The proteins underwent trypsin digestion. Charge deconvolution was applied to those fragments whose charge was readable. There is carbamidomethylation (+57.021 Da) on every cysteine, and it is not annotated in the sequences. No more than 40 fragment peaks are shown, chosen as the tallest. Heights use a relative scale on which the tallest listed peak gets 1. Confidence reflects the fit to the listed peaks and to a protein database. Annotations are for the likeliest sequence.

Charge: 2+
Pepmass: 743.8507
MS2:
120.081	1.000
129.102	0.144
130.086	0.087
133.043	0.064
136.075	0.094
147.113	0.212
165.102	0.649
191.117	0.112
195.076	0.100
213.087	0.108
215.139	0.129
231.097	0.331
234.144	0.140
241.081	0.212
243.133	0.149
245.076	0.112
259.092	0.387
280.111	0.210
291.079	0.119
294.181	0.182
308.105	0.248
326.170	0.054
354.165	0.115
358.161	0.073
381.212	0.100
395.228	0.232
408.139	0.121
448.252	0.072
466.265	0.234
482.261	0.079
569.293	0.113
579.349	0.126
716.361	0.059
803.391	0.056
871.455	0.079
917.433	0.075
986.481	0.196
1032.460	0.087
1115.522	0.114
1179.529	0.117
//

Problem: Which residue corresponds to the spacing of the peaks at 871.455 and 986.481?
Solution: The difference is 115.026, which corresponds to aspartate (D), residue mass 115.027.

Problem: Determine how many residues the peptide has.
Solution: Number of residues: 12.

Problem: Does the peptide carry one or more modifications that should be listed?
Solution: No.

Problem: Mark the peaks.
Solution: 147.11 = y1+ +K, 294.18 = y2+ +F, 395.23 = y3+ +T, 466.27 = y4+ +A, 579.35 = y5+ +L, 871.46 = y7+ +EY, 986.48 = y8+ +D, 1115.52 = y9+ +E, 259.09 = b2+ +EE, 129.10 = y1-H2O+, 130.09 = y1-NH3+, 448.25 = y4-H2O+, 241.08 = b2-H2O+, 354.17 = b3-H2O+, 231.10 = a2+, 215.14 = int EL-CO, 243.13 = int EL, 245.08 = int ED, 358.16 = int LED, 408.14 = int DEY, 120.08 = Imm-F, 136.08 = Imm-Y

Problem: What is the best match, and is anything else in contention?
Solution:
1. EELEDEYLATFK 99%

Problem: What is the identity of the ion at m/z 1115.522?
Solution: mz=1115.522; ion=y9+; description=the last 9 residues (EDEYLATFK), charge 1+

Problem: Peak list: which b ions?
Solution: b2.